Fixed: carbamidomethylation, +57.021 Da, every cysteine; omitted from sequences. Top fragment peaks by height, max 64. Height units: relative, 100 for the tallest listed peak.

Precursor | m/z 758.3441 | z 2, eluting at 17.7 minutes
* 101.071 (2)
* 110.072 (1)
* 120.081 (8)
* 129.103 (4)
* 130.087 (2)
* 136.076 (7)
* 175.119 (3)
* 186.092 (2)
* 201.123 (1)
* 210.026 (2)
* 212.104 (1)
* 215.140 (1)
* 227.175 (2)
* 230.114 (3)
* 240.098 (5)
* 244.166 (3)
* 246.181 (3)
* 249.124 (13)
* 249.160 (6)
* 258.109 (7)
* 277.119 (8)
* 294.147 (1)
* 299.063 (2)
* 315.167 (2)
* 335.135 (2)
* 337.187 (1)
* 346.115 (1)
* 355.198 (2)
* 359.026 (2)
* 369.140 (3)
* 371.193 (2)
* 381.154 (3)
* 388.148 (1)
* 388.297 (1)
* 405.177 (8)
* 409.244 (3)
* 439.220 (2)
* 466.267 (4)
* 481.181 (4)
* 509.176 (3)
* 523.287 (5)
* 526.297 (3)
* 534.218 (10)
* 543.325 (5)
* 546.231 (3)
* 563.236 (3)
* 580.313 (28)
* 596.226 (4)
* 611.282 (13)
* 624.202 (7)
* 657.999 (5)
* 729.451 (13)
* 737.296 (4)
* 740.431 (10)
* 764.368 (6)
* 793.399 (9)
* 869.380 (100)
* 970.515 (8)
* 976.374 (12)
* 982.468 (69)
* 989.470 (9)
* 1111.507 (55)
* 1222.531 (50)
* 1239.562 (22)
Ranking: not identified
Observed mass: 1514.674 Da

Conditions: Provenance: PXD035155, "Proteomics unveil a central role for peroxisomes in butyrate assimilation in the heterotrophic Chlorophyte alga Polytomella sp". The sample was sourced from Polytomella sp. SAG 198.80. Recorded for this sample: strain: SAG 198.80; material: cells; medium: HBP medium with butyrate (1 gC/L); time: exponential growth phase. Cleaved with trypsin. The mass spectrometer used for acquisition was Q Exactive HF.